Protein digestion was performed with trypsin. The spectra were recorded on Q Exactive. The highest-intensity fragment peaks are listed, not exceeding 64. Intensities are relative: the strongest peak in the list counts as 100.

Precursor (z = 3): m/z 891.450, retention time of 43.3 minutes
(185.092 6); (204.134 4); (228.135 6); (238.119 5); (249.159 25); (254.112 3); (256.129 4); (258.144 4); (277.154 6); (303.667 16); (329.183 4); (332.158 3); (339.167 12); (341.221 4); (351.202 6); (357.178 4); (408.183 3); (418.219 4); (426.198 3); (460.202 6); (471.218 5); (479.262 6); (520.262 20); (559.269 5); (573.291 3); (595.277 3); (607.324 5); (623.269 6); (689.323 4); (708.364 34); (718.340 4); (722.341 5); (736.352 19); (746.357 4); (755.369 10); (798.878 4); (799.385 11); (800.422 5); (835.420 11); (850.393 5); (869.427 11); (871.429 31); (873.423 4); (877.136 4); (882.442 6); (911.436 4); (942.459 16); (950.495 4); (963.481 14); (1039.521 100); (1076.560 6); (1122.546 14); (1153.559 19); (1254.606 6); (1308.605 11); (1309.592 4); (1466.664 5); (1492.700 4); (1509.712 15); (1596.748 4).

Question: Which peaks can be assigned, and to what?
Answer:
1039.521 → y9+
708.364 → y6+
871.429 → y7+
249.159 → a2+
520.262 → y9++
736.352 → b7+
1153.559 → y10+
942.459 → y8+
1509.712 → y14+
963.481 → b9+
1308.605 → y12-NH3+
835.420 → b8+
755.369 → y14++
277.154 → b2+
1254.606 → y11+
228.135 → internal VQ
185.092 → internal SP
623.269 → b6+
351.202 → y3+
1076.560 → b10+
479.262 → y4+
238.119 → internal PSA-H2O
471.218 → internal PSATN
607.324 → y5+
329.183 → internal QIS
718.340 → b7-H2O+
256.129 → internal PSA
746.357 → y14-H2O++
258.144 → internal SGI
1492.700 → y14-NH3+
798.878 → y15++
1596.748 → y15+
689.323 → internal PAYTQQ
357.178 → internal PSAT
332.158 → internal PAY

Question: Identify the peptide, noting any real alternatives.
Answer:
- IYSDSGIVQISPSATNPAYTQQGFK | 0.99

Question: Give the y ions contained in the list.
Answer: y3, y4, y5, y6, y7, y8, y9, y10, y11, y14 and y15.